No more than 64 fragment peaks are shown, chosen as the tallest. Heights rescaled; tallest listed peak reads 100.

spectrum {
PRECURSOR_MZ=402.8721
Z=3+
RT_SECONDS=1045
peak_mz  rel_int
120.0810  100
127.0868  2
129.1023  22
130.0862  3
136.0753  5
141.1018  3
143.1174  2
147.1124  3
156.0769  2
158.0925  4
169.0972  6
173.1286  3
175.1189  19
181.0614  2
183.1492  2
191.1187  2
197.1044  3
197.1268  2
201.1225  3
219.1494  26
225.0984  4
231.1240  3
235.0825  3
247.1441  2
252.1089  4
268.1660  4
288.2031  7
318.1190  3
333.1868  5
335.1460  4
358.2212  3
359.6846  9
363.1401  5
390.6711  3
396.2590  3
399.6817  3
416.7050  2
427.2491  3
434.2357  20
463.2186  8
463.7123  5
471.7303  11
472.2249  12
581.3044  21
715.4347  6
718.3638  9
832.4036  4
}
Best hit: FVQNHFTSAR
P(correct): 99%
Theoretical neutral mass: 1205.5942 Da; Mass error: +0.3 ppm; Share of listed intensity explained: 62%; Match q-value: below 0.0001; Protein match: Cytochrome b-c1 complex subunit 2, mitochondrial (Uqcrc2, Q9DB77); Position in protein: 208-217; Precursor neutral mass: 1205.594 Da; Cleavage: one end was not made by the enzyme
Peak annotations:
175.1189 → y(1)
333.1868 → y(3)
434.2357 → y(4)
581.3044 → y(5)
718.3638 → y(6)
359.6846 → y(6)^2+
832.4036 → y(7)
416.7050 → y(7)^2+
247.1441 → b(2)
158.0925 → y(1)-NH3
471.7303 → y(8)-H2O^2+
219.1494 → a(2)
252.1089 → NH internal
120.0810 → imm F

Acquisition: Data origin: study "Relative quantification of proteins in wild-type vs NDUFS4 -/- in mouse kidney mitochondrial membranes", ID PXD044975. This one is from Mus musculus. The sample: material: kidney mitochondrial membranes; genotype: wild type; health: healthy; time: age 4-5 weeks. Protein digestion was performed with trypsin. Data were collected with HCD fragmentation on Q Exactive HF.